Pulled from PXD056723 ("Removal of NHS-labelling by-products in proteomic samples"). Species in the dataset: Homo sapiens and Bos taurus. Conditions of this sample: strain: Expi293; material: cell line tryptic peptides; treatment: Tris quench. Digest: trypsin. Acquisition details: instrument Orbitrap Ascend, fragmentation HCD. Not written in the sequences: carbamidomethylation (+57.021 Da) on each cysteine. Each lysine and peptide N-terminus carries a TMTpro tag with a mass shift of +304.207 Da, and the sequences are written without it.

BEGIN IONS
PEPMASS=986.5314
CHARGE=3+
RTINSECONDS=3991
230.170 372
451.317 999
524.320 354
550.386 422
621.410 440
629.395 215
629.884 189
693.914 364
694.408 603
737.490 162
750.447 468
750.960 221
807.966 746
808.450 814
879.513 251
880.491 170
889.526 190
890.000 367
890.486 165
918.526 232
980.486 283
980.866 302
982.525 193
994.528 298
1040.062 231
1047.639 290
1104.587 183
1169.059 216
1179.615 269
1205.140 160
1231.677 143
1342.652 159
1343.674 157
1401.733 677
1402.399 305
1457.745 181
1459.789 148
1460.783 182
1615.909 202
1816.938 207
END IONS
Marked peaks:
y1 451.32
b8++ 807.97
b7++ 750.45
y3 621.41
y2 550.39
b6++ 693.91
b3++ 524.32
y6 994.53
b3 1047.64
y8 1179.62
y5 879.51
b5++ 629.40
y7-H2O 1104.59
b9-H2O++ 880.49
y9 1342.65
Sequences that fit:
1. KFYPLEIDYGQDEEAVK isolated at M+1 (more likely than not, 65%)